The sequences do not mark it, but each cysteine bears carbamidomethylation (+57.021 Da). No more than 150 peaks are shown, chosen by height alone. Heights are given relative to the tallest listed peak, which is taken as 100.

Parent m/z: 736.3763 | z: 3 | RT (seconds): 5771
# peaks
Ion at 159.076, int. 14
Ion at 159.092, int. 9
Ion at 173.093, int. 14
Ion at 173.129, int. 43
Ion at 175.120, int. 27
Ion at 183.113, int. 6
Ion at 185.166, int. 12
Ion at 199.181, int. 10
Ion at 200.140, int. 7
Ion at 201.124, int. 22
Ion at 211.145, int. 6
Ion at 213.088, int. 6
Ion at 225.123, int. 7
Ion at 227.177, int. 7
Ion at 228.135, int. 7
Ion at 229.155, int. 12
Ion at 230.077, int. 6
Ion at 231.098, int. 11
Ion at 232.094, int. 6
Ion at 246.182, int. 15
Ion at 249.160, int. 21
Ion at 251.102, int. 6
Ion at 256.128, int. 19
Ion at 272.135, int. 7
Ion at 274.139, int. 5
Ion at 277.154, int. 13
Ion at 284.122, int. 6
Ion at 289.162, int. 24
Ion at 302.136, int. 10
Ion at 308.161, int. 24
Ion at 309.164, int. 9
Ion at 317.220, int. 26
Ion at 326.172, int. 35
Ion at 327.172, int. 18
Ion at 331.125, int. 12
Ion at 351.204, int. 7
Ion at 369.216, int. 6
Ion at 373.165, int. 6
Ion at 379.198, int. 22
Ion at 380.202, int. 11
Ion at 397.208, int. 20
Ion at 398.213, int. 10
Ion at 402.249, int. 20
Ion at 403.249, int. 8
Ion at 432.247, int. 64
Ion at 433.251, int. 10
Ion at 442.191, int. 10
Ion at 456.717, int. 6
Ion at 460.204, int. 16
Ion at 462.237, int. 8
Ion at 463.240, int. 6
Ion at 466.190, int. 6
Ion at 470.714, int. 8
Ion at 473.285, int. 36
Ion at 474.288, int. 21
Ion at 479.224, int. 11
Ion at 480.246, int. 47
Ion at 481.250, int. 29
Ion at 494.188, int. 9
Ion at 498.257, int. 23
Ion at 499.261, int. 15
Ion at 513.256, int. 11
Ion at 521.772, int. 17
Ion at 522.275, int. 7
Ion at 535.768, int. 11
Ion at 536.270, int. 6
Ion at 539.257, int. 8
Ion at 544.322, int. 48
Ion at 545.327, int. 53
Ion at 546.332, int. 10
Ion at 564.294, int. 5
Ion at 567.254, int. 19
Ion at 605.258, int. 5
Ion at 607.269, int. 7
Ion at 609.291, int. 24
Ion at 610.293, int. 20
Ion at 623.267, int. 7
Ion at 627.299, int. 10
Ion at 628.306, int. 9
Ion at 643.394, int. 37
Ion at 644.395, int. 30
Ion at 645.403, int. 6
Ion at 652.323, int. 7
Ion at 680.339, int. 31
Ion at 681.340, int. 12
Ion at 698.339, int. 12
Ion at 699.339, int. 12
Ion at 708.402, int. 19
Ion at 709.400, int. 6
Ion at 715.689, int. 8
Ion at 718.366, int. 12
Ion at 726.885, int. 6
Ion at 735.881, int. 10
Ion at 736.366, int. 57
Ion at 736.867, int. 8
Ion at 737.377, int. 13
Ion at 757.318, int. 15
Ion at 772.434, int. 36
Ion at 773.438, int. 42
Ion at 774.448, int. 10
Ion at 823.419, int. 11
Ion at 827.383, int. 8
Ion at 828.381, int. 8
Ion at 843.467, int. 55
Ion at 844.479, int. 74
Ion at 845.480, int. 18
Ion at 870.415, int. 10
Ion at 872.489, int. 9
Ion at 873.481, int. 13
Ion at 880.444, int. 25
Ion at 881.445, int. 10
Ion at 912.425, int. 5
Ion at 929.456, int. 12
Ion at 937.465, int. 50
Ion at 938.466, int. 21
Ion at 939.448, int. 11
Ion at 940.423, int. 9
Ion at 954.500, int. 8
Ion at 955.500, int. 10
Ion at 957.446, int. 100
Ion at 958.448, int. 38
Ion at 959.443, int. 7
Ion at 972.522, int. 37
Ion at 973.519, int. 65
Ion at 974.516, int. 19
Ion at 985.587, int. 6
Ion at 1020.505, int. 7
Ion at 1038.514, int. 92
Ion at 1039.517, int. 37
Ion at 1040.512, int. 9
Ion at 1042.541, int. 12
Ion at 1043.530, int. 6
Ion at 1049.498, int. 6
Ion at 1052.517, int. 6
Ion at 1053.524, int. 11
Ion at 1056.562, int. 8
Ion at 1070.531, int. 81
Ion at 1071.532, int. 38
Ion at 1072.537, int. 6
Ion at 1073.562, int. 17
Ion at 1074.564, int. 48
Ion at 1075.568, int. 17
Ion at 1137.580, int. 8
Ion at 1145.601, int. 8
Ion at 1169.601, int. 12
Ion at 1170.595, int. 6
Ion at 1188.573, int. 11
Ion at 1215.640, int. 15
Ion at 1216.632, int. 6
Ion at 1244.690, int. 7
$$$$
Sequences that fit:
#1 SINDHLYNLVTGGDYIN[Deamidated]AVK | strong
Molecular formula: C98H151N25O33; Calculated mass: 2206.0906 Da; Observed mass: 2206.107 Da
Peak labels: 173.129 [a2], 183.113 [b2-H2O], 201.124 [b2], 229.155 [y2-NH3], 230.077 [int(GGD)], 246.182 [y2], 317.220 [y3], 331.125 [int(TGGD)], 432.247 [y4], 433.251 [y4 isotope], 470.714 [b8-NH3 2+], 479.224 [b8 2+], 535.768 [b9 2+], 536.270 [b9 2+ isotope], 539.257 [a5], 545.327 [y5], 546.332 [y5 isotope], 567.254 [b5], 680.339 [b6], 681.340 [b6 isotope], 708.402 [y6], 709.400 [y6 isotope], 823.419 [y7], 880.444 [y8], 881.445 [y8 isotope], 929.456 [a8], 937.465 [y9], 938.466 [y9 isotope], 940.423 [b8-NH3], 957.446 [b8], 958.448 [b8 isotope], 959.443 [b8 2nd isotope], 1020.505 [y10-H2O], 1038.514 [y10], 1039.517 [y10 isotope], 1040.512 [y10 2nd isotope], 1042.541 [a9], 1052.517 [b9-H2O], 1070.531 [b9], 1071.532 [b9 isotope], 1072.537 [b9 2nd isotope], 1137.580 [y11], 1169.601 [b10], 1170.595 [b10 isotope]

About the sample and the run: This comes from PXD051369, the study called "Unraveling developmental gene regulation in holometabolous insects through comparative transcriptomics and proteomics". Source species: Bombyx mori. Recorded for this sample: material: whole animal; time: pupa, day 3 post-pupation; stage: pupa. The sample was digested using trypsin. Acquisition details: instrument Orbitrap Exploris 480, fragmentation HCD.